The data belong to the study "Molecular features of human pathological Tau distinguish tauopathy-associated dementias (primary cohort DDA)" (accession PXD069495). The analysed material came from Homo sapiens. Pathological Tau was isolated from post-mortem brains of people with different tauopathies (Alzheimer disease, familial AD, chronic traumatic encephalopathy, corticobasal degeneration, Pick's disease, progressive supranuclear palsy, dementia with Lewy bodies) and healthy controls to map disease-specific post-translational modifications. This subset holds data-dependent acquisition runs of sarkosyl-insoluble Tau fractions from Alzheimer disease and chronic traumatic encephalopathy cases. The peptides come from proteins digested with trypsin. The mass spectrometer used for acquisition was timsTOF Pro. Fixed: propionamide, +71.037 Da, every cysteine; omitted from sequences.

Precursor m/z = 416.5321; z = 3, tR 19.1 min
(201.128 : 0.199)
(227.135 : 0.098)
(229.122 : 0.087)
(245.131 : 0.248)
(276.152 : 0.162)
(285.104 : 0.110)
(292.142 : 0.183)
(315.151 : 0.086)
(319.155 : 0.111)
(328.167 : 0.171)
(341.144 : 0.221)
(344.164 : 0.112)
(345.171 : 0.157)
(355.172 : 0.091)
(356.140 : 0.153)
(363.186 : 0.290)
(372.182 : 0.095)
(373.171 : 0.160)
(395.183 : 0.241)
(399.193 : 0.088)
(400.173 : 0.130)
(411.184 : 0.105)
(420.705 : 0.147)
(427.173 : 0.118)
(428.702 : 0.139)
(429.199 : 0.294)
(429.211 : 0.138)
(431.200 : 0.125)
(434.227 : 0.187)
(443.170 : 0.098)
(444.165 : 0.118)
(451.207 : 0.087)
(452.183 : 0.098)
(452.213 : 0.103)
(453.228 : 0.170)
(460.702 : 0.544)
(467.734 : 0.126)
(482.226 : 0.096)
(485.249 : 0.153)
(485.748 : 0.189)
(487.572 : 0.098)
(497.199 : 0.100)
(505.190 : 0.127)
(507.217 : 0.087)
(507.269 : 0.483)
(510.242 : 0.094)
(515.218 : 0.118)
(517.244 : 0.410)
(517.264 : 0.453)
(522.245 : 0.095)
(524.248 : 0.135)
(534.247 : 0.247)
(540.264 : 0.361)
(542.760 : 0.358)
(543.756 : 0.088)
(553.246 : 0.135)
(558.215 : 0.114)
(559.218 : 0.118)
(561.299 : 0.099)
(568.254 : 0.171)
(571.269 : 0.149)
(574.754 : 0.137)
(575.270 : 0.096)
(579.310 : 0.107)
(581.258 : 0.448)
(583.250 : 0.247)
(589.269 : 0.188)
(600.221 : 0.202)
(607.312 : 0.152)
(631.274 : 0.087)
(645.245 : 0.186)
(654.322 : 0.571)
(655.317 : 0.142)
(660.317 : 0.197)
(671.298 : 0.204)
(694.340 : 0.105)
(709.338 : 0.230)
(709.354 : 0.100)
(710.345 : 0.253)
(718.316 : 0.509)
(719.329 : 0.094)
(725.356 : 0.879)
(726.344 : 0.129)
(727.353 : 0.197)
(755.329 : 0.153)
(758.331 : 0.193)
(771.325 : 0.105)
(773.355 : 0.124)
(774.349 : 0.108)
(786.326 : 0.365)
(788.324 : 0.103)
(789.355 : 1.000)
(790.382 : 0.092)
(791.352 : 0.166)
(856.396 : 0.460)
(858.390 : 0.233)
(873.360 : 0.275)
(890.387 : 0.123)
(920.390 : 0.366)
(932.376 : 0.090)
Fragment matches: y2 = 276.152; y3 = 363.186; y4 = 434.227; y5 = 581.258; y6 = 718.316; y7 = 789.355; y7++ = 395.183; y8 = 920.390; y8++ = 460.702; y9++ = 517.244; y10++ = 574.754; y3-H2O = 345.171; y5-CH4SO = 517.264; y6-CH4SO = 654.322; y7-CH4SO = 725.356; y8-CH4SO = 856.396; y8-CH4SO++ = 428.702; y8-NH3++ = 452.183; y10-CH4SO++ = 542.760; int AHM[+15.9949] = 356.140; int AHM[+15.9949]A = 427.173; int HM[+15.9949]AS = 443.170; int LMAH = 453.228
Best candidate: VDLMAHM[+15.9949]ASKE
Confidence: 99%
Modifications: oxidation on M7 | Calculated monoisotopic mass: 1246.5686 Da | Precursor error: +4.7 ppm | Bond coverage: 9 of 10 | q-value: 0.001 | Species: Homo sapiens | Precursor neutral mass: 1246.574 Da | Termini: one end was not made by the enzyme | Residues whose order the peaks leave open: K10-E11